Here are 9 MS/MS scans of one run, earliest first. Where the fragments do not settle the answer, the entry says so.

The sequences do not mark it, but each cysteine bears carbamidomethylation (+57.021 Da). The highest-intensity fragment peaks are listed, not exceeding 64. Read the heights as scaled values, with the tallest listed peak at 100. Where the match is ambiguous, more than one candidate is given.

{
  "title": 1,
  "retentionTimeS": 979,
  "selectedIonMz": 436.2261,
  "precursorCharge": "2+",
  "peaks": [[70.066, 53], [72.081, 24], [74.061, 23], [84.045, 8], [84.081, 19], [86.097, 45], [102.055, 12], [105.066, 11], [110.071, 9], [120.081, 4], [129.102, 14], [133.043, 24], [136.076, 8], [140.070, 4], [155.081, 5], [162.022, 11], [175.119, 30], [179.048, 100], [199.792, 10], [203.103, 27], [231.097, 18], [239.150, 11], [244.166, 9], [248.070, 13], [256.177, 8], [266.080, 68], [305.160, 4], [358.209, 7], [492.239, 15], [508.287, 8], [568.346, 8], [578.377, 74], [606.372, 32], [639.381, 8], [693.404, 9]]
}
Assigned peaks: 70.066 imm. P, 72.081 imm. V, 133.043 imm. C(cam), 155.081 internal GP, 179.048 y1, 239.150 b2-NH3, 248.070 y2-H2O, 256.177 b2, 266.080 y2, 578.377 a6, 606.372 b6, 693.404 b7
Hits:
- VRGPPVSC, 45%
- another sequence or form, 55%

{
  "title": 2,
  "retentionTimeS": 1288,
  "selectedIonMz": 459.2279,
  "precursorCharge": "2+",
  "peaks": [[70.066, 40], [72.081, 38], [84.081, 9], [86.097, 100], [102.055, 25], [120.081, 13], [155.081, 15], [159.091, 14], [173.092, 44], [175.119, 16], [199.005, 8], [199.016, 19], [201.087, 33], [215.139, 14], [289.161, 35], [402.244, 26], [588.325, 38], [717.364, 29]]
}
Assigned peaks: 86.097 imm. L/I, 102.055 imm. E, 159.091 imm. W, 173.092 a2, 175.119 y1, 201.087 b2, 289.161 y3, 402.244 y4, 588.325 y5, 717.364 y6
Hits:
- AEEWLGGR, 99%
Backbone bonds with an ion: 5 of 7

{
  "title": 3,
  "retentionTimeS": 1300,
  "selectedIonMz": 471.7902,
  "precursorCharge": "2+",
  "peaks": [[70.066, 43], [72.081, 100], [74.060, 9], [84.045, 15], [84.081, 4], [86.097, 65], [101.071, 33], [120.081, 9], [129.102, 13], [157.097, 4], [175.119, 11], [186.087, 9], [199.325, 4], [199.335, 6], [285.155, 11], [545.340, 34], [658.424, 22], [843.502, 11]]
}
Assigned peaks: 72.081 imm. V, 74.060 imm. T, 84.045 imm. Q-NH3, 86.097 imm. L/I, 101.071 imm. Q, 129.102 a2, 157.097 b2, 175.119 y1, 186.087 internal GQ, 285.155 b3, 545.340 y5, 658.424 y6, 843.502 y8
Hits:
- VGQLGTVLR, 99%
Backbone bonds with an ion: 5 of 8

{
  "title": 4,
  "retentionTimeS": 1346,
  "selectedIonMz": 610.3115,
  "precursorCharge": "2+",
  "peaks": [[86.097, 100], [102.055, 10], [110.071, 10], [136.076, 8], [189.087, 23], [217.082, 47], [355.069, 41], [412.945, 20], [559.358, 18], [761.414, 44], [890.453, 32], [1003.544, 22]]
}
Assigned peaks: 86.097 imm. L/I, 102.055 imm. E, 189.087 a2, 217.082 b2, 559.358 y5, 761.414 y7, 890.453 y8, 1003.544 y9
Hits:
- SEIESDSLALR, 90%
Backbone bonds with an ion: 4 of 10

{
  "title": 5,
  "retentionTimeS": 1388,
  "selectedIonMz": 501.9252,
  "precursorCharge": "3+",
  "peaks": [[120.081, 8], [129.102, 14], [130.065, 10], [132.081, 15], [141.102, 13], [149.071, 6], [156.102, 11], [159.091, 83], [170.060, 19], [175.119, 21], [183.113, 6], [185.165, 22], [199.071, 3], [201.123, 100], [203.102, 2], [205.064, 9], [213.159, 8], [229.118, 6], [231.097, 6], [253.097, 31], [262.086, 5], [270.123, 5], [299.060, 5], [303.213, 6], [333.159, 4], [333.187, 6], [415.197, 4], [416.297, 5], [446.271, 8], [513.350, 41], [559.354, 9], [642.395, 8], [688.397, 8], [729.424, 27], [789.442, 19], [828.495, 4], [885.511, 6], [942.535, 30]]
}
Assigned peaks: 159.091 imm. W, 175.119 y1, 201.123 a2, 205.064 internal M(ox)G, 229.118 b2, 262.086 internal M(ox)GG, 303.213 y2, 415.197 b3, 416.297 y3, 513.350 y4, 642.395 y5, 729.424 y6, 828.495 y7, 885.511 y8, 942.535 y9
Hits:
- DIWM(ox)GGVSEPLKR, 99%
Backbone bonds with an ion: 11 of 12

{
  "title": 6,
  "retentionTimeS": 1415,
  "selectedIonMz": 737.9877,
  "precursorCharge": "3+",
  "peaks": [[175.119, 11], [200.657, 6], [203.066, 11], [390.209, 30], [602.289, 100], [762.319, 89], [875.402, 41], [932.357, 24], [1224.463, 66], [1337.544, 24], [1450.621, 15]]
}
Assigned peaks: 175.119 y1, 203.066 b2, 390.209 y3, 602.289 y5, 762.319 y6, 875.402 y7, 932.357 b8, 1224.463 b10, 1337.544 b11, 1450.621 b12
Hits:
- SDEAERDEYELLCPDNTR, 90%
Backbone bonds with an ion: 8 of 17

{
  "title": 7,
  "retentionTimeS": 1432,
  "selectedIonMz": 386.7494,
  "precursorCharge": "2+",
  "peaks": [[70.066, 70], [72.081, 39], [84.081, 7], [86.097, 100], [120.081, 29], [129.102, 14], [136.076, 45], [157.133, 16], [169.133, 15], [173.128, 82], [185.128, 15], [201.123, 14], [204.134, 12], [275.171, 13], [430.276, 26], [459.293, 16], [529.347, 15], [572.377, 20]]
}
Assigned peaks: 84.081 imm. K-NH3, 86.097 imm. L/I, 129.102 y1-H2O, 157.133 internal LA-CO, 173.128 a2, 185.128 internal LA, 201.123 b2, 204.134 y2, 275.171 y3, 459.293 y5, 572.377 y6
Hits:
- SLLALAGK, 99%
Backbone bonds with an ion: 4 of 7

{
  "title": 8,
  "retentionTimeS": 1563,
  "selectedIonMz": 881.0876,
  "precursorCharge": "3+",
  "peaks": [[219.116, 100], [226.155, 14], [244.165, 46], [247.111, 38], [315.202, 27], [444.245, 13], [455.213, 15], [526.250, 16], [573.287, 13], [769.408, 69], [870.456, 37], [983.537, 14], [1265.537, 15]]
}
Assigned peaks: 219.116 a2, 226.155 y2-H2O, 244.165 y2, 247.111 b2, 315.202 y3, 444.245 y4, 455.213 internal PVEE, 526.250 internal PVEEA, 573.287 y5, 769.408 y7, 870.456 y8, 983.537 y9
Hits:
- M(ox)VGSYGPRPEEYEFLTPVEEAPK, 90%
Backbone bonds with an ion: 8 of 22

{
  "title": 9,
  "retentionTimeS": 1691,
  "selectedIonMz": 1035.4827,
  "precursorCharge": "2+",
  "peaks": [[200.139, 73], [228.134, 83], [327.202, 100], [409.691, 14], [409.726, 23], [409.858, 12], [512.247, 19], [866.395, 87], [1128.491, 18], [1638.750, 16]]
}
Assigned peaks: 200.139 a2, 228.134 b2, 327.202 b3, 512.247 y4, 866.395 y7, 1128.491 y9
Hits:
- NLVINCEVFDPQEHENI, 90%
Backbone bonds with an ion: 5 of 16

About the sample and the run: Sample from Homo sapiens. Quantitative label-free proteomics of neutrophil extracellular trap (NET) proteins released by ultra-pure neutrophils stimulated with PMA (NOX2-dependent) or the calcium ionophore A23187 (NOX2-independent) for 4 h. These runs hold NETs from three healthy donors, each stimulated with both agonists; the wider study also compares rheumatoid arthritis and lupus neutrophils. Recorded for this sample: material: neutrophil extracellular trap proteins (nuclease-released); treatment: A23187 (calcium ionophore); dose: 3.8 µM; time: 4 h stimulation; medium: RPMI 1640 with 2% human AB serum. Enzymatic digestion was performed using trypsin. MS/MS acquired on Q Exactive.